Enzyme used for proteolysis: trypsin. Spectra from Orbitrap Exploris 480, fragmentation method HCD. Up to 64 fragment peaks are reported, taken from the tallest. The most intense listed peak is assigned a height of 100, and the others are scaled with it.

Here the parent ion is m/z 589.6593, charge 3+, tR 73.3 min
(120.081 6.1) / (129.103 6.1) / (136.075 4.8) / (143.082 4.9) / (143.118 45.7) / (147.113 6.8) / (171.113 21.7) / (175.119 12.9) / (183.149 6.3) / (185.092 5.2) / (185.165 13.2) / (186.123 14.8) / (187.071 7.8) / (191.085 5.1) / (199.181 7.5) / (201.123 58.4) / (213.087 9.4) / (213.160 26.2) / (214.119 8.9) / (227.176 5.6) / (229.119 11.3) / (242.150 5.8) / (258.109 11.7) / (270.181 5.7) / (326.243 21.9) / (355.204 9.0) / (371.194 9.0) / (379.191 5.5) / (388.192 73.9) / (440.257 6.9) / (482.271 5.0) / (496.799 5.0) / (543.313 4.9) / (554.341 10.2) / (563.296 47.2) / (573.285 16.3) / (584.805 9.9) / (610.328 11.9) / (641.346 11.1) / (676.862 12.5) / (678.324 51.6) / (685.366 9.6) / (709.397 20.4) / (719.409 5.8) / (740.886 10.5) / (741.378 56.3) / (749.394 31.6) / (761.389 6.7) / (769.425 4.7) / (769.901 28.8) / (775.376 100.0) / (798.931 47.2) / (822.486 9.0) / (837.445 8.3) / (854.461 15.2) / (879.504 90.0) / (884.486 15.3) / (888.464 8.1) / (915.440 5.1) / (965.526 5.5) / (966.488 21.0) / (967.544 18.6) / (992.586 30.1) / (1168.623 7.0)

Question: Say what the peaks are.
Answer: y1 (175.119); y5 (563.296); y6 (678.324); y7 (775.376); y7++ (388.192); y8 (888.464); y12++ (685.366); y13++ (749.394); y14++ (798.931); b2 (171.113); b3 (270.181); b5 (554.341); b8 (879.504); b8++ (440.257); b9 (992.586); b9++ (496.799); y7-H2O++ (379.191); y13-NH3++ (740.886); a2 (143.118); int(PD-CO) (185.092); int(ID-CO) (201.123); int(PD) (213.087); int(ID) (229.119); int(RPID) (482.271)

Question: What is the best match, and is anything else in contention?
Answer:
1) GLVQRPIDLPDGSMIR | 99%
Probably mixed in: VLILPAPAEEK [z=2] - y1 (147.113); b2 (213.160); b3 (326.243); y5 (573.285); y7 (741.378); y8 (854.461); y9 (967.544)